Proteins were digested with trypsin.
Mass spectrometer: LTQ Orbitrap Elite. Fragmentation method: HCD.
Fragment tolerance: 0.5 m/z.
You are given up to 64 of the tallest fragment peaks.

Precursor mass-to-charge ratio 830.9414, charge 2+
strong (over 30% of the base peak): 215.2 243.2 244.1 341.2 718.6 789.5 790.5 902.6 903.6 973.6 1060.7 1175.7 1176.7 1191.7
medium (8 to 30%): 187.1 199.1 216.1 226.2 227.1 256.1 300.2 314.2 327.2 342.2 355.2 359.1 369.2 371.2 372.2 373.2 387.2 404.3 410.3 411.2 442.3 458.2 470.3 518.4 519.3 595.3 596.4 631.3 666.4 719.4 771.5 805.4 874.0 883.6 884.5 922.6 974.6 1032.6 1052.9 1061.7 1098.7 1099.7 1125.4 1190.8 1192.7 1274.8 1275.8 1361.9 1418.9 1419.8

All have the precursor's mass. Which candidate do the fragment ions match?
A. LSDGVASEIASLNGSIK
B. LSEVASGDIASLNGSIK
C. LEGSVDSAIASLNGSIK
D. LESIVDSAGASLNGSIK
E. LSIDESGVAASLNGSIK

LEGSVDSAIASLNGSIK (C).

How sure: confident
Annotated peaks: 215.2 -> a2 | 243.2 -> b2 | 300.2 -> b3 | 369.2 -> b4-H2O | 387.2 -> b4 | 404.3 -> y4 | 458.2 -> a5 | 518.4 -> y5 | 631.3 -> y6 | 718.6 -> y7 | 771.5 -> y8-H2O | 789.5 -> y8 | 790.5 -> y8 isotope | 902.6 -> y9 | 973.6 -> y10 | 974.6 -> y10 isotope | 1060.7 -> y11 | 1175.7 -> y12 | 1176.7 -> y12 isotope | 1274.8 -> y13 | 1275.8 -> y13 isotope | 1361.9 -> y14 | 1418.9 -> y15 | 1419.8 -> y15 isotope